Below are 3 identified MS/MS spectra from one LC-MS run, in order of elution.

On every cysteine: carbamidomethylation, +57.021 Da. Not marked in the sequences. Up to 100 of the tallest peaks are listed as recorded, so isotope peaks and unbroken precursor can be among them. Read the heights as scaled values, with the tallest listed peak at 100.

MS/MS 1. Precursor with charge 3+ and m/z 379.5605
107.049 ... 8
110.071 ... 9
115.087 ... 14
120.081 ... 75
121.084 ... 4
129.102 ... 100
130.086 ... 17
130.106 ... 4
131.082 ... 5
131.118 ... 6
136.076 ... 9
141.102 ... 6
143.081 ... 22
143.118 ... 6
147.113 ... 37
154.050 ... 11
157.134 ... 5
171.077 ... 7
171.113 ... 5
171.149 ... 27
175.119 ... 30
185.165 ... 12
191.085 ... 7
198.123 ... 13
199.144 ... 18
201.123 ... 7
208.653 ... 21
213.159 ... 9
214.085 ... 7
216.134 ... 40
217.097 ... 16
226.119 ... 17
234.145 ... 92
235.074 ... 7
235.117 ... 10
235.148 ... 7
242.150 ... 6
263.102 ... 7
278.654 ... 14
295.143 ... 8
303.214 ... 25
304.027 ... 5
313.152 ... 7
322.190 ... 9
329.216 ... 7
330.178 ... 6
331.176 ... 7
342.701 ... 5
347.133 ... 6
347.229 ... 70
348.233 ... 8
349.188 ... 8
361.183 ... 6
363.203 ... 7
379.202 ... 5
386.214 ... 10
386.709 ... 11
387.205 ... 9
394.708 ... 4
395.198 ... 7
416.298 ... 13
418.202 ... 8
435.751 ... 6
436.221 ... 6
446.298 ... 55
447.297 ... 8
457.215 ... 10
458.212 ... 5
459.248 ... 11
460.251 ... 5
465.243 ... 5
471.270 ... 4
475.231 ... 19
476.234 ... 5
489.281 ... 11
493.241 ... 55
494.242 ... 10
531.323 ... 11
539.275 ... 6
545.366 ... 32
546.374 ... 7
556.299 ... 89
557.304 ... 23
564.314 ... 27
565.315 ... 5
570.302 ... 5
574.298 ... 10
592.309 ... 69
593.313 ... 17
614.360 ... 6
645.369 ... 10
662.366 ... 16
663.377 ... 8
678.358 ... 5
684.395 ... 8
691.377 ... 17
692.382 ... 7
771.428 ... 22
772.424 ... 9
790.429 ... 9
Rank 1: KGYSGVVVLSK - very high, 99%
Monoisotopic mass: 1135.6601 Da
Protein: Exodeoxyribonuclease (lexA, A0AAI8MM40)
Fragment annotation:
* 147.113 = y1
* 234.145 = y2
* 347.229 = y3
* 446.298 = y4
* 545.366 = y5
* 349.188 = b3
* 436.221 = b4
* 493.241 = b5
* 592.309 = b6
* 691.377 = b7
* 129.102 = y1-H2O
* 130.086 = y1-NH3
* 216.134 = y2-H2O
* 329.216 = y3-H2O
* 331.176 = b3-H2O
* 475.231 = b5-H2O
* 574.298 = b6-H2O
* 465.243 = a5
* 564.314 = a6
* 136.076 = imm Y
* 130.106 = y1-H2O iso1
* 235.148 = y2 iso1
* 348.233 = y3 iso1
* 447.297 = y4 iso1
* 476.234 = b5-H2O iso1
* 494.242 = b5 iso1
* 546.374 = y5 iso1
* 565.315 = a6 iso1
* 593.313 = b6 iso1
* 692.382 = b7 iso1
Apparently also in the isolation window: FDPQSAVSKPHFR [z=4] - y1 175.119, b2 263.102, y2 322.190, y3 459.248, y4 556.299, y5 684.395, y6 771.428

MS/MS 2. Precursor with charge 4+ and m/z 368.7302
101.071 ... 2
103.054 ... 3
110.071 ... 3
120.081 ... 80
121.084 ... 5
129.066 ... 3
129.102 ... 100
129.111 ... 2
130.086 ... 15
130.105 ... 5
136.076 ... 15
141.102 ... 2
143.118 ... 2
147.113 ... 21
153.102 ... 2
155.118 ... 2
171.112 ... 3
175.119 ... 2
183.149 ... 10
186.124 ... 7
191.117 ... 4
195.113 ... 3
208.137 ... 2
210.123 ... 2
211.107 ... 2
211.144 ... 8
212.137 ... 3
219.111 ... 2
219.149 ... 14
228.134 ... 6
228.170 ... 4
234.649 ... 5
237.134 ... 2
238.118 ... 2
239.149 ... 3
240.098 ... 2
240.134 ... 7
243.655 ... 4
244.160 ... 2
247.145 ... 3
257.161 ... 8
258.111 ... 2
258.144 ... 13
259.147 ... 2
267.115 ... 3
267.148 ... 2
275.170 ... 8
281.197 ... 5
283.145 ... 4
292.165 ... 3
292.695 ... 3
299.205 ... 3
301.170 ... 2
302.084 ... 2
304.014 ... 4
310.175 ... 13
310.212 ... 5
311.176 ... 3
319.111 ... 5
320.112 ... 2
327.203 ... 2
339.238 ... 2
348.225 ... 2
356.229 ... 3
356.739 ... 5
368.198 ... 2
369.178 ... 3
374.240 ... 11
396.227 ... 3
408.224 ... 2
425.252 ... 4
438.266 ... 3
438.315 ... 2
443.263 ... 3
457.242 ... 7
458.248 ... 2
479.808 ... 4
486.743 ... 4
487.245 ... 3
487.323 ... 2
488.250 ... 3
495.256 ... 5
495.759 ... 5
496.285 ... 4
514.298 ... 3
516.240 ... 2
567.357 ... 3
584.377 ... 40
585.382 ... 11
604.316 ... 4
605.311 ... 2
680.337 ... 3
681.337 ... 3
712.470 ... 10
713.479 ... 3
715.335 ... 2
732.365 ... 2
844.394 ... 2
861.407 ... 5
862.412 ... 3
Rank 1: GKLGSAFVKPIVQK - very high, 99%
Monoisotopic mass: 1470.8922 Da
Protein: DNA gyrase subunit B (gyrB, A0AAI8QI99)
Fragment annotation:
* 147.113 = y1
* 275.170 = y2
* 374.240 = y3
* 487.323 = y4
* 584.377 = y5
* 292.695 = y5++
* 712.470 = y6
* 356.739 = y6++
* 479.808 = y8++
* 186.124 = b2
* 299.205 = b3
* 356.229 = b4
* 443.263 = b5
* 514.298 = b6
* 129.102 = y1-H2O
* 130.086 = y1-NH3
* 257.161 = y2-H2O
* 258.144 = y2-NH3
* 348.225 = y6-NH3++
* 281.197 = b3-H2O
* 141.102 = b3-H2O++
* 425.252 = b5-H2O
* 496.285 = b6-H2O
* 143.118 = internal LG-CO
* 171.112 = internal LG
* 183.149 = internal PI-CO
* 191.117 = internal AF-CO
* 211.144 = internal PI
* 219.111 = internal AF
* 219.149 = internal FV-CO
* 228.134 = internal VQ
* 228.170 = internal VK
* 247.145 = internal FV
* 310.212 = internal PIV
* 339.238 = internal KPI
* 101.071 = imm Q
* 120.081 = imm F
* 121.084 = imm F iso1
* 130.105 = y1-H2O iso1
* 259.147 = y2-NH3 iso1
* 585.382 = y5 iso1
* 713.479 = y6 iso1

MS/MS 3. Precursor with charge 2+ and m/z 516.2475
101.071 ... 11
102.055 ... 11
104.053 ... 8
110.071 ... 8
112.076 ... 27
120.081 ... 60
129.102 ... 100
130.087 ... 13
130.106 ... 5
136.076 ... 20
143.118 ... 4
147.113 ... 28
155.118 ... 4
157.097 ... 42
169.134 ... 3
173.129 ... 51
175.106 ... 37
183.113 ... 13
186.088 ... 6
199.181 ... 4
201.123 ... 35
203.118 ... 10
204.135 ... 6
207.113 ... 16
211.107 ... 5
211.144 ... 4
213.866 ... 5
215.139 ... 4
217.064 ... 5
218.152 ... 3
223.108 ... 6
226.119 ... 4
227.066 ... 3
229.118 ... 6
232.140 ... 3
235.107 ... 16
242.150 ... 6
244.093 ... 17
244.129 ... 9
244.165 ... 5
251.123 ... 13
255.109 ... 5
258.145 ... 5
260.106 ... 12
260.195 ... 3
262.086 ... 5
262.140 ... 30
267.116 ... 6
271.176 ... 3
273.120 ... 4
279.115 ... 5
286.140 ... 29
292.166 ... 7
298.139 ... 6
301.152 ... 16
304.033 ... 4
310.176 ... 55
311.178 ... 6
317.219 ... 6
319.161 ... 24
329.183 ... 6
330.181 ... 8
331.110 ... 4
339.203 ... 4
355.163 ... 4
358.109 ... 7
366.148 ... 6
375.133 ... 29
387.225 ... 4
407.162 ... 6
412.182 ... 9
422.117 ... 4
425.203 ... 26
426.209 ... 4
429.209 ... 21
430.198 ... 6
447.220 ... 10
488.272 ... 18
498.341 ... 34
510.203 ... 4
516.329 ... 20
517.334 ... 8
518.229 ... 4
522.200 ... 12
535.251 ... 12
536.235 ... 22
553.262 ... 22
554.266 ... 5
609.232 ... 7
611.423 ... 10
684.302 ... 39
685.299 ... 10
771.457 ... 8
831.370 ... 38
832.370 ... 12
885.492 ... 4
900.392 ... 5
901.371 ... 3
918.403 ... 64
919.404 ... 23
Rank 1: ISFMQDYK - very high, 99%
Monoisotopic mass: 1030.4794 Da
Fragment annotation:
* 147.113 = y1
* 310.176 = y2
* 425.203 = y3
* 553.262 = y4
* 684.302 = y5
* 831.370 = y6
* 918.403 = y7
* 201.123 = b2
* 129.102 = y1-H2O
* 130.087 = y1-NH3
* 292.166 = y2-H2O
* 535.251 = y4-H2O
* 536.235 = y4-NH3
* 900.392 = y7-H2O
* 901.371 = y7-NH3
* 183.113 = b2-H2O
* 330.181 = b3-H2O
* 173.129 = a2
* 366.148 = internal SFM
* 375.133 = internal MQD
* 522.200 = internal FMQD
* 101.071 = imm Q
* 104.053 = imm M
* 120.081 = imm F
* 136.076 = imm Y
* 130.106 = y1-H2O iso1
* 311.178 = y2 iso1
* 426.209 = y3 iso1
* 554.266 = y4 iso1
* 685.299 = y5 iso1
* 832.370 = y6 iso1
* 919.404 = y7 iso1

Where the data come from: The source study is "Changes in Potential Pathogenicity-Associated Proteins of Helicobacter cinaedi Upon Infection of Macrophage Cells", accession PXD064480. The analysed material came from Helicobacter cinaedi CCUG 18818 = ATCC BAA-847. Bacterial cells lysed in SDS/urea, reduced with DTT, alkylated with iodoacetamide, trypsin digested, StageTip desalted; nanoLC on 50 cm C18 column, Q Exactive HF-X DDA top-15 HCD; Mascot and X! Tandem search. Recorded for this sample: strain: ATCC BAA-847. Protein cleavage by trypsin.